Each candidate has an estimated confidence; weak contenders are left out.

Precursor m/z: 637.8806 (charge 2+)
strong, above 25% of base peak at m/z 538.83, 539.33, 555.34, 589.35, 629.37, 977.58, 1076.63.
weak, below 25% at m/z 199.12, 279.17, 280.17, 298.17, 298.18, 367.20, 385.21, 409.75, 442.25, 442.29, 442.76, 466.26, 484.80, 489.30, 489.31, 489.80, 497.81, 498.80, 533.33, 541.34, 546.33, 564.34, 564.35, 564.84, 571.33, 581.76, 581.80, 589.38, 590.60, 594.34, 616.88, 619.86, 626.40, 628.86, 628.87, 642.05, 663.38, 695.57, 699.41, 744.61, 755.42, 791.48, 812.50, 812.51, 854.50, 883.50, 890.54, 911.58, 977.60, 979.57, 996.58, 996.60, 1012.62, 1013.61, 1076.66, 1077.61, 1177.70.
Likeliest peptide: PTVSVKRDLLF [0.99]
PTMs: none
Molecular formula: C59H99N15O16
Mass error: +5.7 ppm
Matched intensity: 63%
Bond coverage: 9 of 10
Observed mass: 1273.747 Da
Order not fixed by the main ion series: R7-D8
Peak identities:
279.17 y2
663.38 y5
791.48 y6
890.54 y7
977.58 y8
489.30 y8^2
1076.66 y9
538.83 y9^2
1177.70 y10
589.35 y10^2
298.18 b3
385.21 b4
883.50 b8
442.25 b8^2
996.58 b9
498.80 b9^2
555.34 b10^2
280.17 b3-18
367.20 b4-18
466.26 b5-18
979.57 b9-17
489.80 b9-18^2
546.33 b10-18^2
628.87 parent-18^2
629.37 parent-17^2
539.33 y9^2 isotope

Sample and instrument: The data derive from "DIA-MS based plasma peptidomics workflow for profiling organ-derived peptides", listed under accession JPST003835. The material is from Mus musculus. Sample conditions: material: liver; extract: endogenous peptide extract. No protease digestion was performed before the peptides were measured. Mass spectrometer used: timsTOF HT.